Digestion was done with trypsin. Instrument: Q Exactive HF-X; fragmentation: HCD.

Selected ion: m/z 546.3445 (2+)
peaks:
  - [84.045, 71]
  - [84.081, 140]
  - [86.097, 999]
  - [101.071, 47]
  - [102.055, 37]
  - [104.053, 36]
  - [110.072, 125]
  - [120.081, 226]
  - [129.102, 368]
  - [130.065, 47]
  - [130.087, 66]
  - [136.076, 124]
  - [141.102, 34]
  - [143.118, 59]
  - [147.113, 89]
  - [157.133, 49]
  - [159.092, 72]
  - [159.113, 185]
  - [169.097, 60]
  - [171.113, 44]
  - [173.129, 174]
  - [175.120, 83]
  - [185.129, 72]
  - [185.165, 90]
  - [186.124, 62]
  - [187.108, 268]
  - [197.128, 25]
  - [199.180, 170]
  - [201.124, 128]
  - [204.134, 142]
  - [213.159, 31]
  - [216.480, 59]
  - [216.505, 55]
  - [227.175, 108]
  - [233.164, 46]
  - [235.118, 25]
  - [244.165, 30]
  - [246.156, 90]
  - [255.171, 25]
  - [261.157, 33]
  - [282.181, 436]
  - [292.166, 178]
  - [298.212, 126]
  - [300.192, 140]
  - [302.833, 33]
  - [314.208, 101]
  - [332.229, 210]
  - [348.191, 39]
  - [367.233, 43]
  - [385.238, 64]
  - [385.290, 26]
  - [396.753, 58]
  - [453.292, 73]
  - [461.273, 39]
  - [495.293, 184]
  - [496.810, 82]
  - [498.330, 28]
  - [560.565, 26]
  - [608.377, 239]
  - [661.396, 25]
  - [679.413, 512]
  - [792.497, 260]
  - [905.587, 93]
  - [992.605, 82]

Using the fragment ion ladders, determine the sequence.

Taking the precursor at m/z 546.3445 with its charge of 2+, we get a neutral mass of 1090.674 Da.

y series, read from the C-terminus, beginning at water plus a proton (19.018):
y1 147.113: +128.095 = K
y2 204.134: +57.021 = G
y3 332.229: +128.095 = K
y4 495.293: +163.064 = Y
y5 608.377: +113.084 = L/I
y6 679.413: +71.036 = A
y7 792.497: +113.084 = L/I
y8 905.587: +113.090 = L/I
y9 992.605: +87.018 = S
Interval from the last y ion to the full peptide (MH+): 99.08 = V

Series: b; read from: N-terminus; start: a proton (1.007):
b2 187.108: +186.101 = a gap that may be S + V (this step gives no order)
b3 300.192: +113.084 = L/I

VSLLALYKGK matches; calculated mass 1090.675 Da. Telling L from I takes more than these masses.

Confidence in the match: almost certain, 99%
Annotated peaks: 147.11 -> y1, 204.13 -> y2, 332.23 -> y3, 495.29 -> y4, 608.38 -> y5, 679.41 -> y6, 792.50 -> y7, 396.75 -> y7²⁺, 905.59 -> y8, 453.29 -> y8²⁺, 992.61 -> y9, 496.81 -> y9²⁺, 187.11 -> b2, 300.19 -> b3, 129.10 -> y1-H2O, 130.09 -> y1-NH3, 186.12 -> y2-H2O, 169.10 -> b2-H2O, 282.18 -> b3-H2O, 159.11 -> a2, 157.13 -> internal LA-CO, 173.13 -> internal SL-CO, 185.13 -> internal LA, 199.18 -> internal LL-CO, 201.12 -> internal SL, 227.18 -> internal LL, 292.17 -> internal YK, 298.21 -> internal LLA, 314.21 -> internal SLL, 348.19 -> internal ALY, 461.27 -> internal LALY, 84.08 -> Imm-K-NH3, 86.10 -> Imm-L/I, 136.08 -> Imm-Y